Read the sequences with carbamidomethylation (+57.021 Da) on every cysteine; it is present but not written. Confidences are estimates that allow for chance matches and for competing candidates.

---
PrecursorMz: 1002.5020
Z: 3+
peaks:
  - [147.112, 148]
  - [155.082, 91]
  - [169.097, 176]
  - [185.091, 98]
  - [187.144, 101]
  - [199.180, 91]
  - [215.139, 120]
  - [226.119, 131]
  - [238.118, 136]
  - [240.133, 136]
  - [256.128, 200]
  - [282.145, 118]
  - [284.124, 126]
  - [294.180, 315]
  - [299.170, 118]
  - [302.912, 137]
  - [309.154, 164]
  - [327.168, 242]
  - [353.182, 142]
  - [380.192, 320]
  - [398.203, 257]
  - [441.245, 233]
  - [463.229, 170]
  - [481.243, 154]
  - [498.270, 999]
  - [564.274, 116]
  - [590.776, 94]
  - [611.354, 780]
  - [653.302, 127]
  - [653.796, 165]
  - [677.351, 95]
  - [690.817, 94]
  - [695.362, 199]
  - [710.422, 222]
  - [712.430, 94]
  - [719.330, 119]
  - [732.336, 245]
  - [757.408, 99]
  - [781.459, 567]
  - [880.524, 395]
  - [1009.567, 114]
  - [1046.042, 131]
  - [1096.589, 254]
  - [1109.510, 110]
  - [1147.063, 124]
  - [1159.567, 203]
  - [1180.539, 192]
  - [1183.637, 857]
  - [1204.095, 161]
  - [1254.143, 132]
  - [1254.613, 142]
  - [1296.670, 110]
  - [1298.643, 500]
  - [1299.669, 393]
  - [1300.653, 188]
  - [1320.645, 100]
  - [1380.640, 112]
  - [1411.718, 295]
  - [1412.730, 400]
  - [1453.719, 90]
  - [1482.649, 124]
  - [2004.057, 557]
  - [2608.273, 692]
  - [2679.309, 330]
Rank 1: TGPAATTLSDTAAAETLIDSSEVAVIGFFK plus a sodium ion in place of a proton (+21.982 Da), site not determined (confidence 0.90)
Observed mass: 3004.484 Da
Peak labels:
* 147.112 = y1
* 155.082 = int(GP)
* 169.097 = int(PA)
* 187.144 = int(TL-28)
* 215.139 = int(TL)
* 226.119 = int(GPA)
* 238.118 = b3-18
* 240.133 = int(PAA)
* 256.128 = b3
* 294.180 = y2
* 299.170 = a4
* 309.154 = b4-18
* 327.168 = b4
* 380.192 = b5-18
* 398.203 = b5
* 441.245 = y3
* 481.243 = b6-18
* 498.270 = y4
* 611.354 = y5
* 695.362 = b8-18
* 710.422 = y6
* 781.459 = y7
* 880.524 = y8
* 1009.567 = y9
* 1096.589 = y10
* 1109.510 = b12
* 1147.063 = y22^2
* 1180.539 = b13
* 1183.637 = y11
* 1254.143 = y24^2
* 1298.643 = y12
* 1380.640 = b15
* 2608.273 = y25
* 2679.309 = y26

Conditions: Sample organism: Cricetulus griseus. The study asks why mutant Chinese hamster ovary cells (CHO-MG) take up less polyamine and resist the polyamine synthesis inhibitor MGBG. Label-free membrane proteomics compared four biological replicates each of wild-type CHO and CHO-MG cells, alongside genome sequencing and knockdown or complementation of ATP13A3. The sample: strain: CHO cells; material: cells; extract: membrane fraction. Digestion: trypsin. Instrument = Q Exactive HF. Charge deconvolution was applied to those fragments whose charge was readable.